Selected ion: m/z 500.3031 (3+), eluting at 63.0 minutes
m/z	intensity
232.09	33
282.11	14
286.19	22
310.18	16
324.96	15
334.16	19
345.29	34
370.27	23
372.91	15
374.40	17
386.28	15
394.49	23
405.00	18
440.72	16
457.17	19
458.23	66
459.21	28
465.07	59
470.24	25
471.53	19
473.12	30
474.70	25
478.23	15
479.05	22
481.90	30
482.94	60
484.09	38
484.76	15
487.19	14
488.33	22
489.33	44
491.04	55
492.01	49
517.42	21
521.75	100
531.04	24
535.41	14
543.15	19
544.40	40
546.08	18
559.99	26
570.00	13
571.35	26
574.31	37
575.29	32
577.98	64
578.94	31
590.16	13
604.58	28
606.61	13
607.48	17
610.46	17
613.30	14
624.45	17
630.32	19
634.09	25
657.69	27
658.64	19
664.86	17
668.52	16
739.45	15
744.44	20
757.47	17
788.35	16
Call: AFKDPAIGQLLLGR, probability 90%
Calculated monoisotopic mass: 1497.8667 Da
Intensity explained: 25%
Bond coverage: 5 of 13
Residues the ladder does not order: A1-A6, I7-Q9, G13-R14
Ion assignments:
232.09	33	y2+
282.11	14	n/a
286.19	22	n/a
310.18	16	n/a
324.96	15	n/a
334.16	19	n/a
345.29	34	y3+
370.27	23	n/a
372.91	15	n/a
374.40	17	n/a
386.28	15	n/a
394.49	23	n/a
405.00	18	n/a
440.72	16	n/a
457.17	19	n/a
458.23	66	y4+
459.21	28	n/a
465.07	59	b9++
470.24	25	n/a
471.53	19	n/a
473.12	30	n/a
474.70	25	n/a
478.23	15	n/a
479.05	22	n/a
481.90	30	n/a
482.94	60	n/a
484.09	38	n/a
484.76	15	n/a
487.19	14	n/a
488.33	22	n/a
489.33	44	n/a
491.04	55	n/a
492.01	49	n/a
517.42	21	n/a
521.75	100	b10++
531.04	24	n/a
535.41	14	n/a
543.15	19	n/a
544.40	40	n/a
546.08	18	n/a
559.99	26	n/a
570.00	13	n/a
571.35	26	y5+
574.31	37	n/a
575.29	32	n/a
577.98	64	b11++
578.94	31	n/a
590.16	13	n/a
604.58	28	n/a
606.61	13	n/a
607.48	17	n/a
610.46	17	n/a
613.30	14	b6-NH3+
624.45	17	n/a
630.32	19	b6+
634.09	25	n/a
657.69	27	n/a
658.64	19	n/a
664.86	17	n/a
668.52	16	n/a
739.45	15	n/a
744.44	20	n/a
757.47	17	n/a
788.35	16	n/a

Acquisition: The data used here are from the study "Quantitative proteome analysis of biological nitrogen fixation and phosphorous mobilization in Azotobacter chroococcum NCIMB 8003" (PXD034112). Experimental condition: organism: Azotobacter chroococcum; strain: NCIMB 8003; material: cells. Digestion was done with trypsin. Acquisition details: instrument Orbitrap Fusion, fragmentation CID. Expect fragment mass errors of up to 0.5 m/z.